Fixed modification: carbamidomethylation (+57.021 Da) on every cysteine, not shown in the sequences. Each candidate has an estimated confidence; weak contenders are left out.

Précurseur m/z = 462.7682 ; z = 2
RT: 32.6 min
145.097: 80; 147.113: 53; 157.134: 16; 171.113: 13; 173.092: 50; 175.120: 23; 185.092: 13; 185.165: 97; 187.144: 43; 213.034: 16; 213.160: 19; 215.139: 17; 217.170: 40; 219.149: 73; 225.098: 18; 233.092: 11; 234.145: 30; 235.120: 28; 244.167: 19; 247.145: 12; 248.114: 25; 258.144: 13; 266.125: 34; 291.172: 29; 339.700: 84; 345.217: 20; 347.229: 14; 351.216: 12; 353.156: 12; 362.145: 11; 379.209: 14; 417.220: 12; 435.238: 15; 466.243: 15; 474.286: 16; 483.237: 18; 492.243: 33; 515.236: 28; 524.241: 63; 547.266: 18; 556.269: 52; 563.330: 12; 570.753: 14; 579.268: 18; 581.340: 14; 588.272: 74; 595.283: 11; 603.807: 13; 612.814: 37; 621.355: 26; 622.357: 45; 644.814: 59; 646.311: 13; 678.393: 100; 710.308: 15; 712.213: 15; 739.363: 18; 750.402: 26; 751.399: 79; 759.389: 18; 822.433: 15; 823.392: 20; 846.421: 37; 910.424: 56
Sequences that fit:
#1 VFPHVTPK (very high, 99%)
Bond coverage: 5 of 7
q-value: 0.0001
Species: Bos taurus
Neutral mass: 923.522 Da
Stretches of unproven order: V1-F2, H4-V5
Peak assignments:
y(1): 147.113
a(2): 219.149
y(2): 244.167
b(2): 247.145
y(5)++: 291.172
y(6)++: 339.700
y(3): 345.217
internal PHVT: 435.238
y(5)-H2O: 563.330
y(5): 581.340
y(6): 678.393

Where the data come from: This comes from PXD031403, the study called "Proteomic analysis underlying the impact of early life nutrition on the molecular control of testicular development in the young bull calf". The sample was obtained from Bos taurus. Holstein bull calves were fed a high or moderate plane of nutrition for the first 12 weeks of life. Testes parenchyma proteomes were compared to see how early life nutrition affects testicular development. Conditions of this sample: material: testes parenchyma. Proteins were subjected to digestion with trypsin. Run on Q Exactive, fragmented with HCD.